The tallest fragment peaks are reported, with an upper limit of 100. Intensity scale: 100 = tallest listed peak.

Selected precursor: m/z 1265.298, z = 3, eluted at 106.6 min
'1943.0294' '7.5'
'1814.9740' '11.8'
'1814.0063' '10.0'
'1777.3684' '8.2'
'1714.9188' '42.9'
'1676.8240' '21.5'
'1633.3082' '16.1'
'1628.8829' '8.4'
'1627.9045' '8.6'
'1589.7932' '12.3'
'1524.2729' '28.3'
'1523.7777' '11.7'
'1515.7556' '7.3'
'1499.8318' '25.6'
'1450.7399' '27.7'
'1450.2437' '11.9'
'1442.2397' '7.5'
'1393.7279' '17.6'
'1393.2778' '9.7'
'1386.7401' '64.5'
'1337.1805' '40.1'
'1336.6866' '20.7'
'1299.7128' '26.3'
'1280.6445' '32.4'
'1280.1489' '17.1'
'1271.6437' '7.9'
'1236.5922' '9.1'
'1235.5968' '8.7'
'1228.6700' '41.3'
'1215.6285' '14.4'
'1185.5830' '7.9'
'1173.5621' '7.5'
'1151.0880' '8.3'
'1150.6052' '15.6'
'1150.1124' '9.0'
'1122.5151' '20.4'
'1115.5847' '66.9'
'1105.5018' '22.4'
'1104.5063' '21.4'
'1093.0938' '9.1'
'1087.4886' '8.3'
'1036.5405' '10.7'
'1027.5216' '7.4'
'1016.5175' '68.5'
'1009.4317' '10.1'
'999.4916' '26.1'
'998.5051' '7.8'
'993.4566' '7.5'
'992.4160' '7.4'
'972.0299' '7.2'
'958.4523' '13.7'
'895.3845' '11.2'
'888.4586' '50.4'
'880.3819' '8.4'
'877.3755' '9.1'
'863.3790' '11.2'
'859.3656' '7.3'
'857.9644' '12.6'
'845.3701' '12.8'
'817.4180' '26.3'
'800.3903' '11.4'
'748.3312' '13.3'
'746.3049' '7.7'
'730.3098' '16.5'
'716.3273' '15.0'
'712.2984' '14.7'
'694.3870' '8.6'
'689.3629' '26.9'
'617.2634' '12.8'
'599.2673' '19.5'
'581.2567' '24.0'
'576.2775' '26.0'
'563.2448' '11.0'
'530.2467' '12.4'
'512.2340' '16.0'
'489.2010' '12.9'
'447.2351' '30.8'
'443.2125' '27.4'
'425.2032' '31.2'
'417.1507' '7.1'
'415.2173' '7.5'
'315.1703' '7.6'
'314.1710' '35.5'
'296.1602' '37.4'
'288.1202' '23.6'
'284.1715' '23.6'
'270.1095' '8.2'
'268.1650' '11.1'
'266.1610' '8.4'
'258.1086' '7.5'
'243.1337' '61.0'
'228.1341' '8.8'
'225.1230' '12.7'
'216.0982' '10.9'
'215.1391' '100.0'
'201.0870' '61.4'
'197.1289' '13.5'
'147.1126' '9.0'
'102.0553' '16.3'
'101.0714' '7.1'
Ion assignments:
m/z 101.0714: imm Q
m/z 102.0553: a1
m/z 147.1126: y1
m/z 201.0870: int AE
m/z 215.1391: a2
m/z 216.0982: int SQ
m/z 225.1230: b2-H2O
m/z 228.1341: int NL
m/z 243.1337: b2
m/z 258.1086: int EQ
m/z 266.1610: y2-H2O
m/z 270.1095: int AES-H2O
m/z 284.1715: y2
m/z 288.1202: int AES
m/z 296.1602: b3-H2O
m/z 314.1710: b3
m/z 415.2173: a4
m/z 425.2032: b4-H2O
m/z 443.2125: b4
m/z 447.2351: y3
m/z 489.2010: int LEMD
m/z 512.2340: b5-H2O
m/z 530.2467: b5
m/z 576.2775: y4
m/z 599.2673: b6-H2O
m/z 689.3629: y5
m/z 730.3098: b7-H2O
m/z 748.3312: b7
m/z 800.3903: y6-NH3
m/z 817.4180: y6
m/z 857.9644: y15 2+
m/z 877.3755: b8-H2O
m/z 888.4586: y7
m/z 895.3845: b8
m/z 992.4160: b9-NH3
m/z 998.5051: y8-H2O
m/z 999.4916: y8-NH3
m/z 1009.4317: b9
m/z 1016.5175: y8
m/z 1027.5216: y18-NH3 2+
m/z 1104.5063: b10-H2O
m/z 1105.5018: b10-NH3
m/z 1115.5847: y9
m/z 1122.5151: b10
m/z 1150.1124: y20 2+
m/z 1150.6052: y20 2+ 13C
m/z 1215.6285: y21 2+
m/z 1228.6700: y10
m/z 1235.5968: b11
m/z 1236.5922: b11 13C
m/z 1271.6437: y22-NH3 2+
m/z 1280.1489: y22 2+
m/z 1280.6445: y22 2+ 13C
m/z 1299.7128: y11
m/z 1336.6866: y23 2+
m/z 1337.1805: y23 2+ 13C
m/z 1386.7401: y12
m/z 1450.2437: y25 2+
m/z 1450.7399: y25 2+ 13C
m/z 1499.8318: y13
m/z 1523.7777: y26 2+
m/z 1524.2729: y26 2+ 13C
m/z 1627.9045: y14
m/z 1714.9188: y15
m/z 1814.0063: y16
Likeliest peptide: EIAESSMFNLLEMDIEQVSQLSALVQAQLEYHK, probability 0.99
Mods: none; Elemental formula: C166H265N41O56S2; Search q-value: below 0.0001; Observed mass: 3792.872 Da

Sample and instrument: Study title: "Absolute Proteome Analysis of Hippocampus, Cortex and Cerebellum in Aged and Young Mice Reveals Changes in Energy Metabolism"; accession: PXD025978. Species sampled: Mus musculus. Experimental condition: strain: C57BL/10J; extract: SDS lysate, MED FASP LysC and trypsin digest. The proteins were cleaved with trypsin. Instrument: Q Exactive HF (fragmentation by HCD).